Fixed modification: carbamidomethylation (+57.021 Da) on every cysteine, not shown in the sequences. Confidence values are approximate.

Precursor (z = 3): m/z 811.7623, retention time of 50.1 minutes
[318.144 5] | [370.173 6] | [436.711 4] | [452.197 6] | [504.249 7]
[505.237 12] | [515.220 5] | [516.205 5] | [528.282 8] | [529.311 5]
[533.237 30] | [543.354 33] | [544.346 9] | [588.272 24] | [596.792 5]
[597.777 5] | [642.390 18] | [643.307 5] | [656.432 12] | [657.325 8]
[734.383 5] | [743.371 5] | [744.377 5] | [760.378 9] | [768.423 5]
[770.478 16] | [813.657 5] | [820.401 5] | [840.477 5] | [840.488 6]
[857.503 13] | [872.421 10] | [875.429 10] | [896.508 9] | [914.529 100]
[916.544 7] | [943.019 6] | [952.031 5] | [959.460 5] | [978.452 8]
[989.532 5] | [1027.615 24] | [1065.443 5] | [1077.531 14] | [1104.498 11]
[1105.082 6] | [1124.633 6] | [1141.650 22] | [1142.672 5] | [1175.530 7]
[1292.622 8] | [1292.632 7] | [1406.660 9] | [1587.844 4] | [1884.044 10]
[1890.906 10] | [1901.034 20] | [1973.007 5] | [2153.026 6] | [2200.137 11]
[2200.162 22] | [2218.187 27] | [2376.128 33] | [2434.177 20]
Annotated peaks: 543.354 -> y5, 656.432 -> y6 +L, 770.478 -> y7 +N, 857.503 -> y8 +S, 914.529 -> y9 +G, 1027.615 -> y10 +I, 1141.650 -> y11 +N, 1901.034 -> y18, 2218.187 -> y21 +PGY, 370.173 -> b4, 533.237 -> b5 +Y, 743.371 -> b7 +PI, 872.421 -> b8 +E, 1292.622 -> b12, 1406.660 -> b13 +N, 1890.906 -> b18, 840.488 -> y8-NH3, 896.508 -> y9-H2O, 1124.633 -> y11-NH3, 1884.044 -> y18-NH3, 2200.162 -> y21-H2O, 515.220 -> b5-H2O, 516.205 -> b5-NH3, 1104.498 -> b10-H2O, 1175.530 -> b11-H2O, 505.237 -> a5, 318.144 -> internal-PGY, 528.282 -> internal-PGYPI, 657.325 -> internal-PGYPIE
Candidates:
  TNPGYPIEYSAVNIGSNLPVTVK [99%]
PTMs: none | Precursor mass error: +2.6 ppm | Intensity explained: 61% | Backbone bonds with an ion: 12 of 22 | Organism: Chryseobacterium nematophagum | Neutral mass: 2432.265 Da | Residues the ladder does not order: T1-N2, P3-G4, P6-I7, Y9-V12, P19-K23

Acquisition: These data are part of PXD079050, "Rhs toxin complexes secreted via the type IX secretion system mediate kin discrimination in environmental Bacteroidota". The sample comes from Chryseobacterium nematophagum. Sample conditions: material: culture supernatant (secreted proteins); genotype: wild type; time: overnight culture; extract: TCA precipitation. Enzyme used for proteolysis: trypsin. The measurements were made on timsTOF HT.